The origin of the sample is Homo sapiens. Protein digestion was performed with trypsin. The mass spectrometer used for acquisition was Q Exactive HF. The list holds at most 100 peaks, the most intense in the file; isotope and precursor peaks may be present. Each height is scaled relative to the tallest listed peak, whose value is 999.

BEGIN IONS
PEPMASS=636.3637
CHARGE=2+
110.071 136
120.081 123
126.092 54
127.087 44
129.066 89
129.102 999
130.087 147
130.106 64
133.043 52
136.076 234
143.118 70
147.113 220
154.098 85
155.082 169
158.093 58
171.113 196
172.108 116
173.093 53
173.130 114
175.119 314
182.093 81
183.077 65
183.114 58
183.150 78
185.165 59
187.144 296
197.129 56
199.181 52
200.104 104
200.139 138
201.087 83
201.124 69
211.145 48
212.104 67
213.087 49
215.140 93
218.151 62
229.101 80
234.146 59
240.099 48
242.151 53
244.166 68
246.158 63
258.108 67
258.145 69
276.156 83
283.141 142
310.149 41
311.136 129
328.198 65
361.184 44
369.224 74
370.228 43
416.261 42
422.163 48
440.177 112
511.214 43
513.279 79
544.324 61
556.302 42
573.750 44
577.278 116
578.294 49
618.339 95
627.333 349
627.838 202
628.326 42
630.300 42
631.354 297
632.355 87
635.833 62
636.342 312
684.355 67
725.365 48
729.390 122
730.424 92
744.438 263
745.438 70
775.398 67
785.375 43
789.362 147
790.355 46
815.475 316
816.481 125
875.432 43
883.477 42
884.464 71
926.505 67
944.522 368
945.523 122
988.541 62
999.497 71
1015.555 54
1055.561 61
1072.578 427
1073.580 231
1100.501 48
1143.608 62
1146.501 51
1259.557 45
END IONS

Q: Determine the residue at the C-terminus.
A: The residue is lysine (K).

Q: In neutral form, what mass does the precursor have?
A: It is 1270.713 Da, since (m/z − 1.00728) × 2 gives that value.

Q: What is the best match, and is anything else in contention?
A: AKQDVIEVIEK
P(correct): 99%

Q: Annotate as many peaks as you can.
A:
| m/z | ion |
|---|---|
| 129.102 | y1-H2O+ |
| 130.087 | y1-NH3+ |
| 130.106 | y1-H2O+ M+1 |
| 147.113 | y1+ |
| 183.114 | b2-NH3+ |
| 200.139 | b2+ |
| 258.145 | y2-H2O+ |
| 276.156 | y2+ |
| 328.198 | b3+ |
| 730.424 | y6+ |
| 883.477 | b8+ |
| 926.505 | y8-H2O+ |
| 944.522 | y8+ |
| 945.523 | y8+ M+1 |
| 1055.561 | y9-NH3+ |
| 1072.578 | y9+ |
| 1073.580 | y9+ M+1 |

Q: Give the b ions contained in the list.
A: b2, b3 and b8.